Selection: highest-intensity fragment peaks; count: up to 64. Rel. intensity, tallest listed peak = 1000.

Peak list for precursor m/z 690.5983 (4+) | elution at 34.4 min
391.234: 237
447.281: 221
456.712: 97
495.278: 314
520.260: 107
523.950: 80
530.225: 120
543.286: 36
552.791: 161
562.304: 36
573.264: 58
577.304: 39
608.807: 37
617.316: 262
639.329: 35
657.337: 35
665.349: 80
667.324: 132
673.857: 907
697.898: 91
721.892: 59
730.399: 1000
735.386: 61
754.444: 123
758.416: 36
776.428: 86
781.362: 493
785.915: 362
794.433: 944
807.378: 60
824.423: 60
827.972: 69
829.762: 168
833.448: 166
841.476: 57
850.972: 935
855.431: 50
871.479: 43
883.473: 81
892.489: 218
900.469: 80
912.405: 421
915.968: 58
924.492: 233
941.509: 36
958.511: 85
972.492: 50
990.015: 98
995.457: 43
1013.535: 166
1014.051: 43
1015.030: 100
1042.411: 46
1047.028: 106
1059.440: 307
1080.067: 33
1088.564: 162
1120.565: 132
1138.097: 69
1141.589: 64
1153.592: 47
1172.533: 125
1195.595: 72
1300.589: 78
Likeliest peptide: AHPDVFNMM[Oxidation]LQILEDGRLTDSKGR
Conf.: confident
PTMs: oxidation on M9
Cleavages seen: 13 of 23
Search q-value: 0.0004
Neutral mass: 2758.364 Da
Residues the ladder does not order: A1-V5, G16-R17, L18-T19, D20-R24
Peak annotations:
562.304  y5
776.428  y7
495.278  y9++
552.791  y10++
617.316  y11++
673.857  y12++
730.399  y13++
794.433  y14++
850.972  y15++
924.492  y16++
990.015  y17++
1047.028  y18++
1120.565  y19++
520.260  b5
667.324  b6
781.362  b7
912.405  b8
456.712  b8++
1059.440  b9
530.225  b9++
1172.533  b10
1300.589  b11
758.416  y7-H2O
608.807  y11-NH3++
665.349  y12-NH3++
721.892  y13-NH3++
785.915  y14-NH3++
892.489  y16-CH4SO++
915.968  y16-NH3++
1015.030  y18-CH4SO++
1088.564  y19-CH4SO++
1042.411  b9-NH3
639.329  a6

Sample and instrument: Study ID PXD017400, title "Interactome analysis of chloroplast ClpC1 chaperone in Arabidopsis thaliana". Organism of origin: Arabidopsis thaliana. The sample: material: rosette leaf, StrepTactin affinity eluate. The protease here was trypsin. Spectra were acquired on Q Exactive.